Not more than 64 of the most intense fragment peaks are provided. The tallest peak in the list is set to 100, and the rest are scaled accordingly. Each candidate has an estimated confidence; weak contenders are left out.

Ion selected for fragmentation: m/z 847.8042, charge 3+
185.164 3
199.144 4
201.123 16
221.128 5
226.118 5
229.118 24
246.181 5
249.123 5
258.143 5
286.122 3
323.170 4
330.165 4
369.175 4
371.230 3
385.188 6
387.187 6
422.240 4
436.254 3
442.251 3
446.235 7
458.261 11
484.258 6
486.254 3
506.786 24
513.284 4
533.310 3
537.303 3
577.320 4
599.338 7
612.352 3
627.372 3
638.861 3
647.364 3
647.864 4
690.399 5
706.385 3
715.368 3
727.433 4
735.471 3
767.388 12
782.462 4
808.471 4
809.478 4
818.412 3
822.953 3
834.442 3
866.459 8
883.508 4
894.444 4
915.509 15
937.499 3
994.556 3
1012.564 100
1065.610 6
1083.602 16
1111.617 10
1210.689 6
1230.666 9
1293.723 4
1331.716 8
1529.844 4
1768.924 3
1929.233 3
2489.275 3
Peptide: VETGVLKPGMVVTFAPPQLTTEVK
How sure: 0.99
Modified residues: none
Formula: C116H193N27O34S
Theoretical neutral mass: 2540.3924 Da
Error: -0.6 ppm
Matched intensity: 48%
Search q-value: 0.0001
Annotated peaks: b2 at 229.12; y10 at 1083.60; a2 at 201.12; y8 at 915.51; y8^2 at 458.26; b11 at 1111.62; y11 at 1230.67; y12 at 1331.72; b6 at 599.34; internal PGMVV at 484.26; b12 at 1210.69; internal PGMV at 385.19; b4 at 387.19; y6 at 690.40; y2 at 246.18; internal TF-CO at 221.13; internal TGV at 258.14; internal PQ at 226.12; internal TF at 249.12; b4-H2O at 369.18; b13-H2O at 1293.72; internal PPQ at 323.17; y5 at 577.32; b3 at 330.17; b7 at 727.43; b15 at 1529.84; internal VV at 199.14; b13-H2O^2+i at 647.86; internal PPQLT at 537.30; b13-H2O^2 at 647.36; b5 at 486.25; internal PPQL at 436.25; internal TGVL at 371.23; internal PGM at 286.12

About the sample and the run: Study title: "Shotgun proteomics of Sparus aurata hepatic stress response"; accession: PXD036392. The analysed material came from Sparus aurata. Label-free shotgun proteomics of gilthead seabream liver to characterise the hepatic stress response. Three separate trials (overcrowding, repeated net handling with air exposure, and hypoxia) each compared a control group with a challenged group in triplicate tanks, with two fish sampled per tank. Recorded for this sample: material: liver; trial: overcrowding; time: 54 days. Proteins were digested with trypsin. Data acquired on Q Exactive.